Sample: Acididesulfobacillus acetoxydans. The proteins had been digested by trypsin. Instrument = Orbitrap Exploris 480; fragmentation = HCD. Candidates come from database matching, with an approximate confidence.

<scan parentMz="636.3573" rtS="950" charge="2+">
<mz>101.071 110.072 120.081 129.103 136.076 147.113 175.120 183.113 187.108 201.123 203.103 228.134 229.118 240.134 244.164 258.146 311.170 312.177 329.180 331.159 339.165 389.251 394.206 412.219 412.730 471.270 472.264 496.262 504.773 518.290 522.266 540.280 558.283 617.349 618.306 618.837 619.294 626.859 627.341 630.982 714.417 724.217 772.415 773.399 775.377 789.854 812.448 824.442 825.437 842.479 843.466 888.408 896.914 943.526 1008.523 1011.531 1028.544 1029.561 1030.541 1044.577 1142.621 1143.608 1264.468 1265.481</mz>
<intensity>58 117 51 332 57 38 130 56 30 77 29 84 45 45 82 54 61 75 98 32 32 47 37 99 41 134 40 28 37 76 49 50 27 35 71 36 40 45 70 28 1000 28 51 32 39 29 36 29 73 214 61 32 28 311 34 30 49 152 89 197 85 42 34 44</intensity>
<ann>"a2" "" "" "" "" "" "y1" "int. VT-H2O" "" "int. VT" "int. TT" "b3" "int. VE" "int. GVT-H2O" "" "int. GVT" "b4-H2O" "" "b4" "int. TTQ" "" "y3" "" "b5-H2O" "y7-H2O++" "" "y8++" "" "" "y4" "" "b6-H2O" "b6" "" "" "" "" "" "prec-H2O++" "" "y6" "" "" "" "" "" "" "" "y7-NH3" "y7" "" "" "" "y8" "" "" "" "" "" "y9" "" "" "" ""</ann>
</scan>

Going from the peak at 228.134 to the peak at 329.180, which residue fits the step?
Gap 101.046: threonine (T), residue mass 101.048.

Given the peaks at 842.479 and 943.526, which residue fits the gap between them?
Gap 101.047: threonine (T), residue mass 101.048.

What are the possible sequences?
AGVTTQPVELTR
Confidence: 99%
Competing matches: none

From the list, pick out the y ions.
y1, y3, y4, y6, y7, y8 and y9.